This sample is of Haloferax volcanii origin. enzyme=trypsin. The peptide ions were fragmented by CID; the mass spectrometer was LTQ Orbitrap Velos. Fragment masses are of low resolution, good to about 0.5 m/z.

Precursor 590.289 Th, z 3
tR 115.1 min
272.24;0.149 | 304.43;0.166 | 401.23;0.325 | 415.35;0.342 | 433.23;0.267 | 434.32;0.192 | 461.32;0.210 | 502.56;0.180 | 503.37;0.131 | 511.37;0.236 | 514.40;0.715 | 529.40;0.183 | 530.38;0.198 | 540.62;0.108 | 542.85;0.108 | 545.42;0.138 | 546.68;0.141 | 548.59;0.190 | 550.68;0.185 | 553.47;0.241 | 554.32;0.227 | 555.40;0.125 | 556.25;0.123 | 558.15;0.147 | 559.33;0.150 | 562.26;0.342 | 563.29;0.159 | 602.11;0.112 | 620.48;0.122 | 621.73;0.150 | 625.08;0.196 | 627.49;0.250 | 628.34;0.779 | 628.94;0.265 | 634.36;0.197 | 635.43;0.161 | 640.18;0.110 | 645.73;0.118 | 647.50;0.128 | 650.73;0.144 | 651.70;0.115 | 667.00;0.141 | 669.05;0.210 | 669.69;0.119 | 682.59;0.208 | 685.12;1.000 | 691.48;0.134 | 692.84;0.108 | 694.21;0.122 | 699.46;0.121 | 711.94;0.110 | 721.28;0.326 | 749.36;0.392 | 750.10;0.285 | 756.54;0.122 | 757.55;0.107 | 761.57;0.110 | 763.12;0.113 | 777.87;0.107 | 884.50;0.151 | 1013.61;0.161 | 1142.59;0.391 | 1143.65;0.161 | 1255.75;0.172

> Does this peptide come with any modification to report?
No, none to report.

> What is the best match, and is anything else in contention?
MLEEFAYEEIIEPR, probability 99%

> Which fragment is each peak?
272.24: y2
401.23: y3
514.40: y4
627.49: y5
628.34: b10++
685.12: b11++
721.28: b6
749.36: b12++
756.54: y6
763.12: y12++
884.50: b7
1013.61: b8
1142.59: b9
1143.65: b9 13C
1255.75: b10

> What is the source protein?
IucA/IucC family siderophore biosynthesis protein (JK351_02940, A0A8T5BX20), residues 28 to 41; the same sequence is also encoded elsewhere (other genes: 3).

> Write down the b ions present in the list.
b6, b7, b8, b9, b10, b11 and b12.